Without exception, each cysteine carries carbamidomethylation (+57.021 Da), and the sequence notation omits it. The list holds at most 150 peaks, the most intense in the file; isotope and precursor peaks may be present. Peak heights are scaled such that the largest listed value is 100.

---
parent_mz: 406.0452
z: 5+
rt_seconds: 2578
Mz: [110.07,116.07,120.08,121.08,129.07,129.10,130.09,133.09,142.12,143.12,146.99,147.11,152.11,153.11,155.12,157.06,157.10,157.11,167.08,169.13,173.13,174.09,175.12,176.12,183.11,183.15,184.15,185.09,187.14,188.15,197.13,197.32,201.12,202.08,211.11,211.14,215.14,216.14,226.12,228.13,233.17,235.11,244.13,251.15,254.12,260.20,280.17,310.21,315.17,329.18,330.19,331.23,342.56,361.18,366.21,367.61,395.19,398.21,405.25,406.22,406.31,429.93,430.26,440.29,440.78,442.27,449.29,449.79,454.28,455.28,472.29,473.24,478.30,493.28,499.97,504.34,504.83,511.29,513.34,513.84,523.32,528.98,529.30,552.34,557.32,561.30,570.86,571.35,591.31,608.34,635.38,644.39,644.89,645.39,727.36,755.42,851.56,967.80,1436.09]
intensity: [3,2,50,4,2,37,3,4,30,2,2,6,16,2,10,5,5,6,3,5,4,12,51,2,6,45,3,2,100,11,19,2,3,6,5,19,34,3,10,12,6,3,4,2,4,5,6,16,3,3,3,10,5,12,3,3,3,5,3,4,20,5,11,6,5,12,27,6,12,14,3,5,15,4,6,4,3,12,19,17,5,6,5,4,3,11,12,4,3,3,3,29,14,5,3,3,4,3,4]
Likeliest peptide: LTLNSPIFDKPLSRRLR 99%
Mods: none; Precursor error: +2.4 ppm; Source protein: Cyclin-dependent kinase 16 (CDK16, Q00536); Protein positions: 134-150; Taxon: Homo sapiens; Observed mass: 2025.190 Da; Order not shown by the fragments: L1-T2, L3-N4, P6-I7, P11-L16
Assignments: 120.08 imm(F) | 121.08 imm(F) M+1 | 157.10 int(SP-CO) | 157.11 y1-H2O | 167.08 int(SP-H2O) | 173.13 int(LS-CO) | 174.09 int(NS-CO) | 175.12 y1 | 176.12 y1 M+1 | 183.11 int(LS-H2O) | 183.15 int(PI-CO) | 184.15 int(PI-CO) M+1 | 185.09 int(SP) | 187.14 a2 | 188.15 a2 M+1 | 197.13 b2-H2O | 201.12 int(LS) | 202.08 int(NS) | 211.14 int(PI) | 215.14 b2 | 216.14 b2 M+1 | 228.13 int(LN) | 244.13 int(DK) | 310.21 b3-H2O | 315.17 int(LNS) | 329.18 int(TLN) | 342.56 y8^3+ | 429.93 y10^3+ | 440.29 y7-H2O^2+ | 440.78 y7-H2O^2+ M+1 | 442.27 b4 | 449.29 y7^2+ | 449.79 y7^2+ M+1 | 454.28 int(PLSR) | 473.24 int(PIFD) | 499.97 y12^3+ | 504.34 y8-H2O^2+ | 504.83 y8-NH3^2+ | 511.29 b5-H2O | 513.34 y8^2+ | 513.84 y8^2+ M+1 | 528.98 y13^3+ | 529.30 b5 | 570.86 y9^2+ | 571.35 y9^2+ M+1 | 608.34 b6-H2O | 635.38 y10-H2O^2+ | 644.39 y10^2+ | 644.89 y10^2+ M+1 | 645.39 y10^2+ M+2

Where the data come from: This one is from Homo sapiens. Enzyme: trypsin. The spectra were recorded with HCD fragmentation.